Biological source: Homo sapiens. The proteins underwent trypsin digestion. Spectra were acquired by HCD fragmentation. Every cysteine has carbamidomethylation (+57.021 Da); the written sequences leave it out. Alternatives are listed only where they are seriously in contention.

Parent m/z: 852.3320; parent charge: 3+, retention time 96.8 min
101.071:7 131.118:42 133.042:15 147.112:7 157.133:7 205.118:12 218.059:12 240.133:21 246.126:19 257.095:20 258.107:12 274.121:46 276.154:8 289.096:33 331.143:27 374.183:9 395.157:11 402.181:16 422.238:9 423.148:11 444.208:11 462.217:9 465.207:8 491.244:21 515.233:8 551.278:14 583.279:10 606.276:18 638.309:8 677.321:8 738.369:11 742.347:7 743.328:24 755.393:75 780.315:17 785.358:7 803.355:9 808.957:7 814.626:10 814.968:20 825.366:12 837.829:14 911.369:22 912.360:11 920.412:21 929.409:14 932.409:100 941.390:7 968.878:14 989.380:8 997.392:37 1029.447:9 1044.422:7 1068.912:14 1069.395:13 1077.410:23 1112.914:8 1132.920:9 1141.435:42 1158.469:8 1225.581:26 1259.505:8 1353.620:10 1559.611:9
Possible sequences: {"LCGACGN(+0.98)FDGDQTNDWHDSQEK": "99%"}
Modifications: deamidation on N7
Monoisotopic mass: 2553.9761 Da
Explained intensity: 48%
Taxon: Homo sapiens
Residues the ladder does not order: L1-C2, G10-Q12, S19-Q20
Explained peaks: y1 +K (147.112), y2 +E (276.154), y4 +SQ (491.244), y4++ (246.126), y5 +D (606.276), y6 +H (743.328), y7 +W (929.409), y7++ (465.207), y8 +D (1044.422), y9 +N (1158.469), y10 +T (1259.505), y13 +GDQ (1559.611), y13++ (780.315), y14++ +D (837.829), y15++ +F (911.369), y16++ +N(+0.98) (968.878), y17++ +G (997.392), y18++ +C (1077.410), y19++ +A (1112.914), y20++ +G (1141.435), b2 +LC (274.121), b3 +G (331.143), b4 +A (402.181), y18-NH3++ (1068.912), y20-NH3++ (1132.920), a4 (374.183), internal CG (218.059), internal QE (258.107), internal CGA (289.096), Imm-Q (101.071), Imm-C(cam) (133.042)